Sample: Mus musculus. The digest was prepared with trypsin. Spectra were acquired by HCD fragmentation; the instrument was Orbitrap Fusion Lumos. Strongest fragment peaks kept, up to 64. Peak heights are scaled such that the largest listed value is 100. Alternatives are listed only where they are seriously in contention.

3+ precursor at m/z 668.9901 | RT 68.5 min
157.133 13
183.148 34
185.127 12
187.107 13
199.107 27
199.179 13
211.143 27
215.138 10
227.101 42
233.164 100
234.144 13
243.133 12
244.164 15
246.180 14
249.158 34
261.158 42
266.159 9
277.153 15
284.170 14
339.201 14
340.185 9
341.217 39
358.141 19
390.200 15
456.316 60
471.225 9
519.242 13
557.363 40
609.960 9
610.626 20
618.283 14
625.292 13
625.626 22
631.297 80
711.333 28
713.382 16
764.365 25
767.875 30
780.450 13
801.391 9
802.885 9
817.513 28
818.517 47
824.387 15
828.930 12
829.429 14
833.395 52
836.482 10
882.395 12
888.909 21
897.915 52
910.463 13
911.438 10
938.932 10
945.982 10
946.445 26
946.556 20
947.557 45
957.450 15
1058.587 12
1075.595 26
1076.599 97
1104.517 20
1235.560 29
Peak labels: 183.148 a2, 211.143 b2, 266.159 y2-H2O, 284.170 y2, 340.185 b3, 358.141 internal PEM, 471.225 b4, 618.283 y9^2+, 631.297 y14^3+, 711.333 y10^2+, 713.382 y5, 767.875 y11^2+, 824.387 y12-H2O^2+, 833.395 y12^2+, 888.909 y13-H2O^2+, 897.915 y13^2+, 946.445 y14^2+, 957.450 y7, 1104.517 y8, 1235.560 y9
Candidate peptides:
* LPEMLK[Carboxymethyl]MFEDRLC[Carbamidomethyl]HK	75%